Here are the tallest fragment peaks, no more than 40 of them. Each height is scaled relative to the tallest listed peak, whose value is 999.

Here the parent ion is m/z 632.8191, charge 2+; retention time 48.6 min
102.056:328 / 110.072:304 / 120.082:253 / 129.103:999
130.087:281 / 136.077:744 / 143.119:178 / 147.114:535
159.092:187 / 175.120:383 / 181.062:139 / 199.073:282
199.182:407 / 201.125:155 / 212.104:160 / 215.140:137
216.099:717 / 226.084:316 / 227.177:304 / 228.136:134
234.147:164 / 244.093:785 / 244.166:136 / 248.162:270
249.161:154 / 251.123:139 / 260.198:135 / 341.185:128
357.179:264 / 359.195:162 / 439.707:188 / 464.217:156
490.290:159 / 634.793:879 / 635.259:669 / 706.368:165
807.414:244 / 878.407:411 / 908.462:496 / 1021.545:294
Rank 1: NELTTTDLETK (confidence 99%)
PTMs: none | Elemental formula: C52H89N13O23 | Precursor error: +3.3 ppm | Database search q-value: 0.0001 | Source protein: AP-3 complex subunit delta (APL5, A0A1D8PJJ8) | Neutral mass: 1263.624 Da | Order taken from the database: N1-E2, T6-D7, L8-E9
What each peak is:
102.056  E immonium
129.103  y1-H2O
130.087  y1-NH3
147.114  y1
216.099  a2
226.084  b2-H2O
244.093  b2
248.162  y2
357.179  b3
359.195  y3-H2O
490.290  y4
706.368  y6
807.414  y7
908.462  y8
1021.545  y9

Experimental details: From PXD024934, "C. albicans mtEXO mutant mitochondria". In terms of species, the sample is from Candida albicans. Digested with trypsin. Fragmentation by HCD; spectra measured on LTQ Orbitrap Elite.